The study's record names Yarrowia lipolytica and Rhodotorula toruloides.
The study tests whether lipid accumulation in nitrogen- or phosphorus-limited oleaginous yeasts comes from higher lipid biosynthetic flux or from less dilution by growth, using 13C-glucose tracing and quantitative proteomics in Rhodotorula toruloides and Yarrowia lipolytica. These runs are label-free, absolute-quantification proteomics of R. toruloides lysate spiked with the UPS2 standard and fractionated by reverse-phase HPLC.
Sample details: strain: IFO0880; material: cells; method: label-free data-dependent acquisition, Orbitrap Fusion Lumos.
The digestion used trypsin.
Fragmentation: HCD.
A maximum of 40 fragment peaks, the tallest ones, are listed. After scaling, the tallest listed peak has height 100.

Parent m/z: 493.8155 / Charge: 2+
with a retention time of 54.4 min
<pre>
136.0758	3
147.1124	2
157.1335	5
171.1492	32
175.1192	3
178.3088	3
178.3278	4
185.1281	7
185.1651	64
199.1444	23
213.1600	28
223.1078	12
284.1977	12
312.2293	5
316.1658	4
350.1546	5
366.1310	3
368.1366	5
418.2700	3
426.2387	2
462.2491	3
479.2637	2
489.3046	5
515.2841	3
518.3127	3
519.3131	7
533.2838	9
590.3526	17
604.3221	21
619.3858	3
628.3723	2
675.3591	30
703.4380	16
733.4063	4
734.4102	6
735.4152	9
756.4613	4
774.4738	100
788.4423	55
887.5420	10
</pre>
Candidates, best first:
1. VIALTASALK 99%
Modified residues: none | Elemental formula: C45H83N11O13 | Mass error: -0.7 ppm | Intensity explained: 49% | Bond coverage: 6 of 9 | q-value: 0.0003
Identified fragments: {"y1": 147.11, "y4": 418.27, "y5": 489.30, "y6": 590.35, "y7": 703.44, "y8": 774.47, "b2": 213.16, "b3": 284.20, "y8-H2O": 756.46, "a2": 185.17, "int IA-CO": 157.13, "int IA": 185.13}
Likely also present: VVLAAATWR, charge 2, m/z 493.79; its peaks: y1 175.12, b2 199.14, b3 312.23, y3 462.25, y4 533.28, y5 604.32, y6 675.36, y7 788.44